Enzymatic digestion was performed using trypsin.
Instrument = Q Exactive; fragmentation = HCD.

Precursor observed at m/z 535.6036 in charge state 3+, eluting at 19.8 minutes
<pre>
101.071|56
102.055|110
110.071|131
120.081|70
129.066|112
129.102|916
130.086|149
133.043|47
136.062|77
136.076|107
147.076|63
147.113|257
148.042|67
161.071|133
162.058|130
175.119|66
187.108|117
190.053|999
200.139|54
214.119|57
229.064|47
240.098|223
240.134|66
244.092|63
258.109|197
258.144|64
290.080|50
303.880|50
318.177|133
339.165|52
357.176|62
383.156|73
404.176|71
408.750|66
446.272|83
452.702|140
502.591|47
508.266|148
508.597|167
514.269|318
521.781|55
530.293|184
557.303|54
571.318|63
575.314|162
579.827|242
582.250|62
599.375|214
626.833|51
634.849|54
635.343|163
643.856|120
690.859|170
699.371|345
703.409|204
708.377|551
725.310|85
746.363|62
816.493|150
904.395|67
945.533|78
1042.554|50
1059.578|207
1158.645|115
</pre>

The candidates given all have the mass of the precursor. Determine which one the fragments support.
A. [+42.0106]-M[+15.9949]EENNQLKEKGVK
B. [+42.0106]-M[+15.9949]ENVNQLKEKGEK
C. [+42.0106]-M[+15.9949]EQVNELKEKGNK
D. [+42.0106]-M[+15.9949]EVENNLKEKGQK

C
The number of matched b and y ions is 4 for A, 4 for B, 15 for C and 4 for D.

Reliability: almost certain
Fragment ions: imm. Q 101.071, imm. E 102.055, y1-H2O 129.102, y1-NH3 130.086, y1 147.113, a1 162.058, b1 190.053, internal VN 214.119, internal EQ-H2O 240.098, internal KE-H2O 240.134, internal NE 244.092, internal EQ 258.109, internal KE 258.144, y3 318.177, internal EQV-H2O 339.165, internal EQV 357.176, b3-CH4SO 383.156, y7++ 408.750, y4 446.272, p-CH4SO+++ 514.269, y9-NH3++ 521.781, y9++ 530.293, y5-H2O 557.303, y10-NH3++ 571.318, y5 575.314, y10++ 579.827, y11-H2O++ 634.849, y11-NH3++ 635.343, y11++ 643.856, y12-H2O++ 699.371, y6 703.409, y12++ 708.377, b6-CH4SO 725.310, y7 816.493, y8 945.533, y9-NH3 1042.554, y9 1059.578, y10 1158.645